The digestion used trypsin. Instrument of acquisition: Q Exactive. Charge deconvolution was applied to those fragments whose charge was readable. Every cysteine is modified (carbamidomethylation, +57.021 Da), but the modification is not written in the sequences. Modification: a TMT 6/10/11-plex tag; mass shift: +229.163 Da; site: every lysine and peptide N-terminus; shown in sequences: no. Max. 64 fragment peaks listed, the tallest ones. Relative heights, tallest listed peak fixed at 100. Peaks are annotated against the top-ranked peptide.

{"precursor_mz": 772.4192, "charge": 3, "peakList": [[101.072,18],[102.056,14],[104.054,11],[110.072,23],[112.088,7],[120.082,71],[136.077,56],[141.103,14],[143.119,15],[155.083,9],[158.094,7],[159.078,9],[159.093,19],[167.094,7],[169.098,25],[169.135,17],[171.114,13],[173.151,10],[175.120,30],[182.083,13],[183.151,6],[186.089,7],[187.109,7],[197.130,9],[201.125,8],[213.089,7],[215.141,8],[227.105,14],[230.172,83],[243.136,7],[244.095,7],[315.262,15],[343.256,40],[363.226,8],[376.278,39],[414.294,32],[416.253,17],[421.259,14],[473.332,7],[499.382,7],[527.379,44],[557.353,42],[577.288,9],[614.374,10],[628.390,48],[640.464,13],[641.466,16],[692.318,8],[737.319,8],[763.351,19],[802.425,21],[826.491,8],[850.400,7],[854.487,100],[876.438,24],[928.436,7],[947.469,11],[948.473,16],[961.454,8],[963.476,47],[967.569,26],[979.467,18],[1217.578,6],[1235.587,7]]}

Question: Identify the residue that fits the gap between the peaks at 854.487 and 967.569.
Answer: The match is leucine or isoleucine (L/I): gap 113.082, residue mass 113.084.

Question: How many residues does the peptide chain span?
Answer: Residues: 19.

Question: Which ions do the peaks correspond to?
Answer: y1 = 175.120, y3 = 421.259, y8 = 979.467, y11 = 1235.587, b1 = 343.256, b3 = 557.353, b4 = 628.390, b6 = 854.487, b7 = 967.569, y1-NH3 = 158.094, y8-H2O = 961.454, y11-H2O = 1217.578, a1 = 315.262, a6 = 826.491, immonium Q = 101.072, immonium E = 102.056, immonium M = 104.054, immonium R-NH3 = 112.088, immonium F = 120.082, intact tag = 230.172

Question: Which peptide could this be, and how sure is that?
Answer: LVDAPEILGQAPAM[+15.9949]QDVFR, 90%

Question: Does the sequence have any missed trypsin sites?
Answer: Zero missed sites.

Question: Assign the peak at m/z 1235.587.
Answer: It is y11 at m/z 1235.587: the last 11 residues (GQAPAMQDVFR), charge 1+.

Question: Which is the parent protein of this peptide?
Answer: DNA-binding transcriptional regulator NtrC (ntrC, Q0K993), residues 130 to 148.